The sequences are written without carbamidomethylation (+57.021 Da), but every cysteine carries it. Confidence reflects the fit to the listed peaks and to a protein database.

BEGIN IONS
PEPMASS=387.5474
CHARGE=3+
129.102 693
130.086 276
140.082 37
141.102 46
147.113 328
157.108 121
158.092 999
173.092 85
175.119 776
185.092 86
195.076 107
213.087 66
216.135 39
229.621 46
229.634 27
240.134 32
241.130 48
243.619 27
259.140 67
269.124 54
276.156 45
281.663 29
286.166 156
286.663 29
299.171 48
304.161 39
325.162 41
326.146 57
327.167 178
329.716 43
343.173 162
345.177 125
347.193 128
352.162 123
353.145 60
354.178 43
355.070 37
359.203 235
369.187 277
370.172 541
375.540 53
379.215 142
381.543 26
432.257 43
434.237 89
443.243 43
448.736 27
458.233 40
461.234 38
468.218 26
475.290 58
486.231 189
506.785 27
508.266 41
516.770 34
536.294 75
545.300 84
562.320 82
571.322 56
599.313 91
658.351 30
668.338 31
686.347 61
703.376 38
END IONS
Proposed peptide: AERELSKAEK
Confidence: 99%
Modified residues: none | Chemical formula: C48H85N15O18 | Monoisotopic mass: 1159.6197 Da | Precursor mass error: +0.6 ppm | Matched intensity: 34% | Backbone bonds with an ion: 7 of 9 | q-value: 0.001 | Source protein: DNA repair protein RAD50 (RAD50, Q92878) | Residues: 484-493 | Species: Homo sapiens
Peak annotations:
  129.102 y1-18
  147.113 y1
  130.086 y1-17
  486.231 b4
  347.193 y3
  599.313 b5
  434.237 b8-18^2+
  173.092 a2
  545.300 y9^2+
  562.320 y5
  536.294 y9-18^2+
  686.347 b6
  475.290 y4
  571.322 a5
  276.156 y2
  443.243 b8^2+
  458.233 a4
  668.338 b6-18
  658.351 a6
  281.663 y5^2+
  229.634 y4-17^2+
  243.619 b4^2+
  468.218 b4-18
  381.543 precursor-18^3+

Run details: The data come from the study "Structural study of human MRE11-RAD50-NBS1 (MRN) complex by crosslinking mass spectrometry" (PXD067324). The analysed material came from Homo sapiens. Crosslinking mass spectrometry of purified recombinant human MRE11-RAD50-NBS1 (MRN) complex bound to DNA in the presence of ATM, to support cryo-EM structural models of DNA end sensing. One crosslinked gel sample was injected twice with two stepped collision energy settings. Conditions of this sample: material: purified recombinant MRN complex with ATM and DNA; strain: Expi293F (expression host); treatment: BS3 crosslinking with 80 bp dsDNA, ATP and ATM; extract: in-gel trypsin digest. Digest: trypsin. The experiment used Orbitrap Exploris 480 as its mass spectrometer. Note that fragments of known charge are reported as if singly charged.